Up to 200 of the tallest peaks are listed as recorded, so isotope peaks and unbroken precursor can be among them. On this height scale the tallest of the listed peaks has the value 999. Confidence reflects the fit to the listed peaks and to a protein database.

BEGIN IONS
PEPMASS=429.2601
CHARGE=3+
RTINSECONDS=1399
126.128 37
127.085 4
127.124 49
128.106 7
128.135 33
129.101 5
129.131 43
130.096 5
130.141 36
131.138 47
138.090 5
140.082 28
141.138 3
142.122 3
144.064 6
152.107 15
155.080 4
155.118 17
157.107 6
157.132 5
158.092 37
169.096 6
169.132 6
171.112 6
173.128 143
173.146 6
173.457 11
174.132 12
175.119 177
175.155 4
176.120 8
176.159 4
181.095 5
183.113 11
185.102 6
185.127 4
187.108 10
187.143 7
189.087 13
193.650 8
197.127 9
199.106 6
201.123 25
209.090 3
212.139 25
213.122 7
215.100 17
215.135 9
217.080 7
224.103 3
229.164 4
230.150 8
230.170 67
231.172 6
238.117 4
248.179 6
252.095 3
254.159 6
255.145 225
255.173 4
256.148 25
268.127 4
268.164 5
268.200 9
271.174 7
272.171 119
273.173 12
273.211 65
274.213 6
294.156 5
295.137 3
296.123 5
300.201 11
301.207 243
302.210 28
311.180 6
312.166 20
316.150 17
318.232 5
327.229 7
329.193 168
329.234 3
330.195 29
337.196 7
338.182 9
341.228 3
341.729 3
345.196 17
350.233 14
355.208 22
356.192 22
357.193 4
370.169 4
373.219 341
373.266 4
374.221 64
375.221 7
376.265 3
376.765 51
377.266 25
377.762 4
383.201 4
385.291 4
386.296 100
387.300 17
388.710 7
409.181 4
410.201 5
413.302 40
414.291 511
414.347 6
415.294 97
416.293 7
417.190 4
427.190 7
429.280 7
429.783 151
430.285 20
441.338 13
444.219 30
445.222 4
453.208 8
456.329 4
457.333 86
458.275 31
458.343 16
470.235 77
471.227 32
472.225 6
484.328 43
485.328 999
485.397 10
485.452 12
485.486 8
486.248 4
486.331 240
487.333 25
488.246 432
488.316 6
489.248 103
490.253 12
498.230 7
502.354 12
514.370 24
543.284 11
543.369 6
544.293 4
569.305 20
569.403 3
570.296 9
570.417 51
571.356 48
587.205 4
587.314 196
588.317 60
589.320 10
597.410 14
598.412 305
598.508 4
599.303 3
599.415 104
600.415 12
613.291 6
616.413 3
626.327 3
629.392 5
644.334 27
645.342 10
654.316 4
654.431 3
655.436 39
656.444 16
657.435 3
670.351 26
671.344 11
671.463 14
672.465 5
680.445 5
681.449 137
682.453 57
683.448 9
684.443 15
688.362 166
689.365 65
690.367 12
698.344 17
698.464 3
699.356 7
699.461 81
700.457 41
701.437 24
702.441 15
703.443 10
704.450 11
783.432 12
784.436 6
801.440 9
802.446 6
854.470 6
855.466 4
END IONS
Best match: [+229.1629]-AIALTVDTPR
Chance of being right: 0.99
Competing matches: nothing close
Modifications: a TMT 6/10/11-plex tag on the N-terminus; Calculated mass: 1284.7604 Da; Error: -1.5 ppm; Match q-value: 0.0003; Observed mass: 1284.758 Da; Order not fixed by the main ion series: none
Labelled peaks:
y1	175.119
y2	272.171
y3	373.219
y4	488.246
y5	587.314
y6	688.362
y7	801.440
y9 3+	329.193
b1	301.207
b2	414.291
b3	485.328
b4	598.412
b5	699.461
y1-H2O	157.107
y1-NH3	158.092
y2-H2O	254.159
y2-NH3	255.145
y3-H2O	355.208
y3-NH3	356.192
y4-H2O	470.235
y5-H2O	569.305
y6-H2O	670.351
y7-H2O	783.432
y8-H2O	854.470
b5-H2O	681.449
a1	273.211
a2	386.296
a3	457.333
a4	570.417
a5	671.463
internal IA-CO	157.132
internal TP-CO	171.112
internal TV-CO	173.128
internal TP-H2O	181.095
internal TV-H2O	183.113
internal IA	185.127
internal DT-CO	189.087
internal TP	199.106
internal TV	201.123
internal DT	217.080
internal TVD	316.150
cleaved tag	230.170
reporter	126.128
reporter	127.124
reporter	128.135
reporter	129.131
reporter	130.141
reporter	131.138
internal TV-CO iso1	174.132
y1 iso1	176.120
cleaved tag iso1	231.172
y2-NH3 iso1	256.148
y2 iso1	273.173
a1 iso1	274.213
b1 iso1	302.210
y3-NH3 iso1	357.193
y3 iso1	374.221
y3 iso2	375.221
a2 iso1	387.300
b2 iso1	415.294
b2 iso2	416.293
y4 iso1	489.248
y4 iso2	490.253
y5 iso1	588.317
y5 iso2	589.320
b4 iso1	599.415
b4 iso2	600.415
a5 iso1	672.465
b5-H2O iso1	682.453
y6 iso1	689.365
y6 iso2	690.367
y7-H2O iso1	784.436
y7 iso1	802.446
y8-H2O iso1	855.466

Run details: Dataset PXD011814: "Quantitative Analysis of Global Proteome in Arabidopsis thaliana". The specimen is from Arabidopsis thaliana. Recorded for this sample: material: seedling. Proteins were proteolysed with trypsin. Tandem mass spectra were obtained on Q Exactive by means of HCD fragmentation.